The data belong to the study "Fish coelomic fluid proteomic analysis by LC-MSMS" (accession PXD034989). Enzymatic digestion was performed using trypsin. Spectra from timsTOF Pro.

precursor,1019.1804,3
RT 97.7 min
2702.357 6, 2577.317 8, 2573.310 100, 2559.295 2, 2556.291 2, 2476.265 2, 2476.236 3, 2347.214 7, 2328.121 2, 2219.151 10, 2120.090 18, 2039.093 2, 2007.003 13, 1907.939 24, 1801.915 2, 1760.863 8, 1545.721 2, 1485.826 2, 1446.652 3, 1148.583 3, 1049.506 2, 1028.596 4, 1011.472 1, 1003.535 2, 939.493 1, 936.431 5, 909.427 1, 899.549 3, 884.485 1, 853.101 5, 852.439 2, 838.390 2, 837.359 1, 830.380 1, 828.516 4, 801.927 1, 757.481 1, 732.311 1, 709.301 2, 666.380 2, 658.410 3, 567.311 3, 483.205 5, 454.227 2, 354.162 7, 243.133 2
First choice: [-17.0265]-QELEPEQVLVFC[+57.0215]DDKDVEAAVDLALVK - firm
Modifications: cyclisation to pyroglutamate on the N-terminus and carbamidomethylation on C12
Molecular formula: C135H215N31O47S
Monoisotopic mass: 3054.5107 Da
Precursor error: +2.8 ppm
Matched intensity: 85%
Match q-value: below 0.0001
Measured neutral mass: 3054.519 Da
Stretches of unproven order: Q1-L3, C12-D13, D14-V17, D22-K27
Annotated peaks:
  243.133 int. EL
  354.162 b3
  454.227 int. PEQV
  483.205 b4
  567.311 int. PEQVL
  658.410 y6
  666.380 int. PEQVLV
  709.301 b6
  757.481 y7
  828.516 y8
  837.359 b7
  899.549 y9
  936.431 b8
  1028.596 y10
  1049.506 b9
  1148.583 b10
  1485.826 y14
  1760.863 y16
  1907.939 y17
  2007.003 y18
  2120.090 y19
  2219.151 y20
  2347.214 y21
  2476.265 y22
  2556.291 y23-NH3
  2573.310 y23
  2702.357 y24